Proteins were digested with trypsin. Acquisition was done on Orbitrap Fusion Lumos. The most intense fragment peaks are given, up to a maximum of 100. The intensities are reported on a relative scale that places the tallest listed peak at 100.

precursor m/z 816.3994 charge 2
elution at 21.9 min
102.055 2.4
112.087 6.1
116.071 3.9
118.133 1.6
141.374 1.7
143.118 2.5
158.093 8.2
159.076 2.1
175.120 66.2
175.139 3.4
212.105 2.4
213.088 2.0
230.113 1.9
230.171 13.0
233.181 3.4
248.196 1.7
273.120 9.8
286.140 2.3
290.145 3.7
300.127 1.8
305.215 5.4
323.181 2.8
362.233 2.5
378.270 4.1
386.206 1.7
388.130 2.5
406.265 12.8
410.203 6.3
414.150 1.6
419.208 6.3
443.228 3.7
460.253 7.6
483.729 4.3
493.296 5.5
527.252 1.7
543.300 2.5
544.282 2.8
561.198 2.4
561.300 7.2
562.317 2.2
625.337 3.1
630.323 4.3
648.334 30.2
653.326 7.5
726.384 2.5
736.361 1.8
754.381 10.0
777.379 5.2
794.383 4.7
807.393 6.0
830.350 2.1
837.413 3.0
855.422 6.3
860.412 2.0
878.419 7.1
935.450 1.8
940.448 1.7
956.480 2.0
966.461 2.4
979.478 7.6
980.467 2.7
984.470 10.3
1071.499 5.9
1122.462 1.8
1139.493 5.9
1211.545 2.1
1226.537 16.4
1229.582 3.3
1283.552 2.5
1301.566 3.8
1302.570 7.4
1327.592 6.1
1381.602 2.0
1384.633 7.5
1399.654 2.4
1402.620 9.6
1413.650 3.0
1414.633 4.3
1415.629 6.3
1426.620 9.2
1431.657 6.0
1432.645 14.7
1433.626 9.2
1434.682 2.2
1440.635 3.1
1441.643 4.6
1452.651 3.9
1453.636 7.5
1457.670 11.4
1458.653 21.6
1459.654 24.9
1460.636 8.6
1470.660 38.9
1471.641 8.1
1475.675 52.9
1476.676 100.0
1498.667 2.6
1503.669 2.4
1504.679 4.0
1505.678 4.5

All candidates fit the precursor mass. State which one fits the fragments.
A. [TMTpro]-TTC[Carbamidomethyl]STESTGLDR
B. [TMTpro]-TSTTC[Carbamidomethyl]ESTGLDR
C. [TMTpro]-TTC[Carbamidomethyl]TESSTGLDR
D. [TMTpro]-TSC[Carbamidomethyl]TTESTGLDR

D fits best.

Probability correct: 99%
Assignments:
175.120,y1
290.145,y2
460.253,y4
561.300,y5
648.334,y6
777.379,y7
878.419,y8
979.478,y9
1139.493,y10
1226.537,y11
406.265,b1
493.296,b2
653.326,b3
754.381,b4
855.422,b5
984.470,b6
1071.499,b7
1229.582,b9
1457.670,b11
158.093,y1-NH3
273.120,y2-NH3
386.206,y3-NH3
443.228,y4-NH3
544.282,y5-NH3
630.323,y6-H2O
860.412,y8-H2O
1122.462,y10-NH3
736.361,b4-H2O
837.413,b5-H2O
966.461,b6-H2O
1211.545,b9-H2O
378.270,a1
625.337,a3
726.384,a4
807.393,prec-H2O++
286.140,int(GLD)
102.055,imm(E)
112.087,imm(R-NH3)
305.215,intact tag